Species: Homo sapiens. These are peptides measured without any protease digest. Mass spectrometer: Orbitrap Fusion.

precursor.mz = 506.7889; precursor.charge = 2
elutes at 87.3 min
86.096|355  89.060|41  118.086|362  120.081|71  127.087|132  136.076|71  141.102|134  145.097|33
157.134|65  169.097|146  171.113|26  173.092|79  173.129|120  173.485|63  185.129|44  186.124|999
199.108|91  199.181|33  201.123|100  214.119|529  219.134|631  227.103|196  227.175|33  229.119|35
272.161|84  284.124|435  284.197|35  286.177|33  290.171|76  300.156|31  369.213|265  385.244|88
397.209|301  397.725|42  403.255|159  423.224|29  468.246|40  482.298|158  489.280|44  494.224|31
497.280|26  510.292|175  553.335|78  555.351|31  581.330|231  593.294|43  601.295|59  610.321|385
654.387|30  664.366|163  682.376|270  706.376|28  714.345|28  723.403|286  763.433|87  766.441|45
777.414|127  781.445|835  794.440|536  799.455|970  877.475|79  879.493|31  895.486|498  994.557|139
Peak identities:
* 118.086 = y1 +V
* 219.134 = y2 +T
* 290.171 = y3 +A
* 403.255 = y4 +L
* 799.455 = y8
* 214.119 = b2 +NV
* 610.321 = b6
* 723.403 = b7 +L
* 794.440 = b8 +A
* 895.486 = b9 +T
* 201.123 = y2-H2O
* 272.161 = y3-H2O
* 385.244 = y4-H2O
* 555.351 = y6-H2O
* 781.445 = y8-H2O
* 593.294 = b6-NH3
* 706.376 = b7-NH3
* 777.414 = b8-NH3
* 877.475 = b9-H2O
* 186.124 = a2
* 766.441 = a8
* 145.097 = int. AT-CO
* 157.134 = int. LA-CO
* 171.113 = int. GL
* 173.092 = int. AT
* 185.129 = int. LA
* 199.108 = int. PE-CO
* 199.181 = int. LL-CO
* 227.103 = int. PE
* 227.175 = int. LL
* 284.124 = int. PEG
* 284.197 = int. GLL
* 286.177 = int. LAT
* 300.156 = int. EGL
* 397.209 = int. PEGL
* 510.292 = int. PEGLL
* 581.330 = int. PEGLLA
* 86.096 = L/I immonium
Hits:
1) NVPEGLLATV, probability 99%
Modified residues: none
Formula: C45H77N11O15
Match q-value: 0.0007
Order not shown by the fragments: N1-V2, P3-L6